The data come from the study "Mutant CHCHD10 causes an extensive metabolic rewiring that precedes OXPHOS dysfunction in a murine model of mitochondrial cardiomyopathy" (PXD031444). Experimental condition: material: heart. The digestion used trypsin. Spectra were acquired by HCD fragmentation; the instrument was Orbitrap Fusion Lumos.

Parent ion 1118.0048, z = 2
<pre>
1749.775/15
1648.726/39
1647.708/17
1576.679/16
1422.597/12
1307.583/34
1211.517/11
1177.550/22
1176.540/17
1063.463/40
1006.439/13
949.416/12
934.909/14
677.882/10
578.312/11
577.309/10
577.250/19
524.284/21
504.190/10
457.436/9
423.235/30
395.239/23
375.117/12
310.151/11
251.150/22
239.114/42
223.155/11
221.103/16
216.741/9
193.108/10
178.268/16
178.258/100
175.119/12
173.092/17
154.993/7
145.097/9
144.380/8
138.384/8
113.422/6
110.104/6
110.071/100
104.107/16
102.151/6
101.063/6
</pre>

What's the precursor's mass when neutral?
Subtract 1.00728 from the m/z and multiply the result by 2: 2233.995 Da.

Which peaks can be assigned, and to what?
imm H: 110.07
a2: 145.10
b2: 173.09
y1: 175.12
int HT-H2O: 221.10
int IH-CO: 223.16
int HT: 239.11
int IH: 251.15
int HTA: 310.15
a4: 395.24
b4: 423.24
b5: 524.28
y4: 577.25
b6-H2O: 577.31
y8: 949.42
y9: 1006.44
y10: 1063.46
y11: 1176.54
y11 13C: 1177.55
y12: 1307.58
y13: 1422.60
y15-CH4SO: 1576.68

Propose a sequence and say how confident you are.
TAIHTAAM[+15.9949]DMLGGSGVENQC[+57.0215]R 0.99

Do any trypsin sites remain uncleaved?
None were missed.

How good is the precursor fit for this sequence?
Calculation gives m/z 1118.0012, hence an error of +3.2 ppm.

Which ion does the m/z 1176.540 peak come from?
m/z 1176.540: y11, the last 11 residues (LGGSGVENQCR), charge 1+.

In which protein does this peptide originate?
Hydroxysteroid dehydrogenase-like protein 2 (Hsdl2, Q2TPA8), residues 199 to 219; the same sequence is also encoded elsewhere (other genes: 1).